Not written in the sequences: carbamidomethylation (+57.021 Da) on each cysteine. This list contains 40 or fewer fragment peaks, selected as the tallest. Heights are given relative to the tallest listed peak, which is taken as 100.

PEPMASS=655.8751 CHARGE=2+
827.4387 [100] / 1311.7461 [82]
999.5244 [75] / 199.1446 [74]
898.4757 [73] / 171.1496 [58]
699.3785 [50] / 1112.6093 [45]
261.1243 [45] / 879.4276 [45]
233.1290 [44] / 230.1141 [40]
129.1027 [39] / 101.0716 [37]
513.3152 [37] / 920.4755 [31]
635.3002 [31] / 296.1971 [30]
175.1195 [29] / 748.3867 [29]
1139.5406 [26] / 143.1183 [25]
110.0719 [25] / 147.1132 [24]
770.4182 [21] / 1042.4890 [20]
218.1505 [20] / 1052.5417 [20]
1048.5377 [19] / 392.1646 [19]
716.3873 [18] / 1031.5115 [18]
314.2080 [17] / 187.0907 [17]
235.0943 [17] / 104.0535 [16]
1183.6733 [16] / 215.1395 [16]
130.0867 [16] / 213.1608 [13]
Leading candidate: VVLTAGAGEGPLAR
Reliability: 0.99
Modified residues: none
Calculated mass: 1309.7354 Da
Mass error: +0.2 ppm
Backbone bonds with an ion: 8 of 13
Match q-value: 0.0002
Protein: Lipopolysaccharide core heptosyltransferase RfaQ (rfaQ, A0ABY3YWF6)
Taxon: Streptomyces rimosus
Precursor neutral mass: 1309.736 Da
Order not fixed by the main ion series: G8-E9, G10-A13
Marked peaks: 171.1496 is a2 | 175.1195 is y1 | 199.1446 is b2 | 213.1608 is int(VL) | 215.1395 is int(LT) | 230.1141 is int(TAG) | 296.1971 is int(VLT-H2O) | 314.2080 is int(VLT) | 513.3152 is y5 | 699.3785 is y7 | 770.4182 is y8 | 827.4387 is y9 | 898.4757 is y10 | 999.5244 is y11 | 1112.6093 is y12

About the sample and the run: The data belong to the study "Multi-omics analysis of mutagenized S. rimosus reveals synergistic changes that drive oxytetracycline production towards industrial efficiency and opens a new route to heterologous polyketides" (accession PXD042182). The sample analysed here came from Streptomyces rimosus subsp. rimosus. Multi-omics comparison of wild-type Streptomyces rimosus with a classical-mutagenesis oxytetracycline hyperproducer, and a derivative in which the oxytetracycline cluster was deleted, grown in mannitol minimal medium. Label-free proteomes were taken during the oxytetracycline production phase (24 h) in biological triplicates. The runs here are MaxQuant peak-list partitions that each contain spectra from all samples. Proteins were cut into peptides with trypsin. Instrument for these spectra: Q Exactive HF. Fragment peaks have been charge-reduced to 1+ wherever their charge could be determined.